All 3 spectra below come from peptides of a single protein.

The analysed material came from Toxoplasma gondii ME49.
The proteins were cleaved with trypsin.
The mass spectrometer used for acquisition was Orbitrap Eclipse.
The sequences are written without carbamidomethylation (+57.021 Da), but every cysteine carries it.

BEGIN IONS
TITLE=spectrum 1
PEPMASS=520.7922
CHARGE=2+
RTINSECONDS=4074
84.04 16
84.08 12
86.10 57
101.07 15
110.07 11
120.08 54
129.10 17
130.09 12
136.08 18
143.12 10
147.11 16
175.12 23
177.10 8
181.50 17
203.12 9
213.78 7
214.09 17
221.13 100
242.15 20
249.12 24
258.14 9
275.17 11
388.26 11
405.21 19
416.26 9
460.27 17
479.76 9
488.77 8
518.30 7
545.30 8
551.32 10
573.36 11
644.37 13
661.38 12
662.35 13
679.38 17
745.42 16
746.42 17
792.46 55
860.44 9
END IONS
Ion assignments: {"a2": 221.13, "Imm-L/I": 86.10, "y6": 792.46, "Imm-F": 120.08, "b2": 249.12, "int. LQ": 242.15, "int. LQY": 405.21, "Imm-Y": 136.08, "y5": 679.38, "y1-18": 129.10, "Imm-Q-17": 84.04, "y1": 147.11, "Imm-Q": 101.07, "y5-17": 662.35, "y1-17": 130.09, "Imm-K-17": 84.08, "y3": 388.26, "y2": 275.17, "y4": 551.32, "y2-17": 258.14, "int. LQYL": 518.30}
Suggested sequence: TFLQYLQK 99%

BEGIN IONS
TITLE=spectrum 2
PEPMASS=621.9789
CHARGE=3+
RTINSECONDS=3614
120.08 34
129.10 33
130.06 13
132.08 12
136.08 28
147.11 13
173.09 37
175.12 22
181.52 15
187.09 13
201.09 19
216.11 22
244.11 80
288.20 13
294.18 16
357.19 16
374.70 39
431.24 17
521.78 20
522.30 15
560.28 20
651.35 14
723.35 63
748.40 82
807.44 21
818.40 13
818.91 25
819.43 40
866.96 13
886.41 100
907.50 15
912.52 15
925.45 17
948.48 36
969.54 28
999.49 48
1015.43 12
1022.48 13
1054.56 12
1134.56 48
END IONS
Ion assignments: {"y6": 748.40, "y9": 1134.56, "y7": 819.43, "y6^2": 374.70, "y8": 948.48, "Imm-F": 120.08, "y14^2": 818.91, "y1": 175.12, "y4": 522.30, "y5": 651.35}
Suggested sequence: AGVTESGKWEAPETFVR 99%

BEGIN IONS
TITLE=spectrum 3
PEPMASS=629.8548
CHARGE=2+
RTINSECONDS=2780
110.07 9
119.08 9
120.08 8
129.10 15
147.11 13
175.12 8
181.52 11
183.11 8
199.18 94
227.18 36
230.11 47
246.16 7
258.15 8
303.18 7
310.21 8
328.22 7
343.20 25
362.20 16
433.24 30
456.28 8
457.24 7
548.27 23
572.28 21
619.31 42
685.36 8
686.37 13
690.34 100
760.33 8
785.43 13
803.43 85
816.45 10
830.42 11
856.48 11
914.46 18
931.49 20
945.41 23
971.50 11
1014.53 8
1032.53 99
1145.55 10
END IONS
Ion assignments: {"y7": 690.34, "y10": 1032.53, "a2": 199.18, "y8": 803.43, "int. TQ": 230.11, "y6": 619.31, "b2": 227.18, "y4": 433.24, "int. ITQ": 343.20, "y5": 548.27, "y9": 931.49, "y9-17": 914.46, "y3": 362.20, "y1-18": 129.10, "y1": 147.11, "b4": 456.28, "y10-18": 1014.53, "b3-18": 310.21, "y2-17": 258.15, "b3": 328.22}
Suggested sequence: LITQLAADASQK 99%

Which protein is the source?
VTC domain-containing protein (TGME49_299080, S8GSS4).

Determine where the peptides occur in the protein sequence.
LITQLAADASQK (64-75), AGVTESGKWEAPETFVR (314-330), TFLQYLQK (1124-1131).

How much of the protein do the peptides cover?
The coverage comes to 37 of 1231 residues, or 3%.